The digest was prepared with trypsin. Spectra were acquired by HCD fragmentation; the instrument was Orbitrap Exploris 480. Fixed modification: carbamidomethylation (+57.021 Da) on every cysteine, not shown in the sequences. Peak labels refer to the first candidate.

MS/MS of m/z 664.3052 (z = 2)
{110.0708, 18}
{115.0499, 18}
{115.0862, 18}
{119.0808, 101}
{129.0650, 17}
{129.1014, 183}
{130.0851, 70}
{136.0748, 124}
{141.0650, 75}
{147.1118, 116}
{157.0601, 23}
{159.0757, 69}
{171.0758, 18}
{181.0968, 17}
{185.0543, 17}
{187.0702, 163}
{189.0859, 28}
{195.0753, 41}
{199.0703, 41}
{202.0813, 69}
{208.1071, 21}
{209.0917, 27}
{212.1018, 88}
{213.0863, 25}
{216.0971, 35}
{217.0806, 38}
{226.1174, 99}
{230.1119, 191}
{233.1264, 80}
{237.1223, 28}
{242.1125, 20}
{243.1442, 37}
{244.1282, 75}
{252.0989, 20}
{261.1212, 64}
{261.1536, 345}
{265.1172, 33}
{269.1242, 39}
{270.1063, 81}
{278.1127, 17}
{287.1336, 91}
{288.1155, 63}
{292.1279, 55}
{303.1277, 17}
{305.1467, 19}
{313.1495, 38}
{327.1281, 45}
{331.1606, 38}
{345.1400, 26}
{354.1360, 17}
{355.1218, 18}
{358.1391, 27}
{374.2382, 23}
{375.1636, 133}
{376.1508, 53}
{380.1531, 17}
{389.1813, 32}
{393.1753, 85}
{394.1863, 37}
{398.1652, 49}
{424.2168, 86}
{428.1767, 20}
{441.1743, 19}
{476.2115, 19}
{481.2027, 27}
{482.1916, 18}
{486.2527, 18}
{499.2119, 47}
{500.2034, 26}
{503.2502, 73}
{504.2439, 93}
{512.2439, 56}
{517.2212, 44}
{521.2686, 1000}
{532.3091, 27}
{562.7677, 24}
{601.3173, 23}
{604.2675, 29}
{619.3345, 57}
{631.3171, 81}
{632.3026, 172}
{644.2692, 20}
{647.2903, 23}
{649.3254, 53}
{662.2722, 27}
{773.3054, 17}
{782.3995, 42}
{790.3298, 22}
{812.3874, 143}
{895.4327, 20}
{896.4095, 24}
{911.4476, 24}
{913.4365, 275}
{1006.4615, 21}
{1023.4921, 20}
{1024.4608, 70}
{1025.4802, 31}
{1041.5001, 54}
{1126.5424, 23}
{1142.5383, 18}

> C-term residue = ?
K = lysine.

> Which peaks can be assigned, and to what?
y1 (147.1118); y2 (261.1536); y3 (374.2382); y5 (532.3091); y6 (619.3345); y7 (782.3995); y8 (911.4476); y9 (1025.4802); y10 (1126.5424); b2 (202.0813); b3 (303.1277); y1-H2O (129.1014); y1-NH3 (130.0851); y2-H2O (243.1442); y2-NH3 (244.1282); y9-H2O(2+) (504.2439); b2-NH3 (185.0543); Y immonium (136.0748)

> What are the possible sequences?
SNTNEYSGTLNK
Match confidence: 99%

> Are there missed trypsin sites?
Missed sites: 0.

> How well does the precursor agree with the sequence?
The theoretical value, m/z 664.3099, yields a relative error of -7.0 ppm.

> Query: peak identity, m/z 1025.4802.
That peak, m/z 1025.4802, is y9: the last 9 residues (NEYSGTLNK), charge 1+.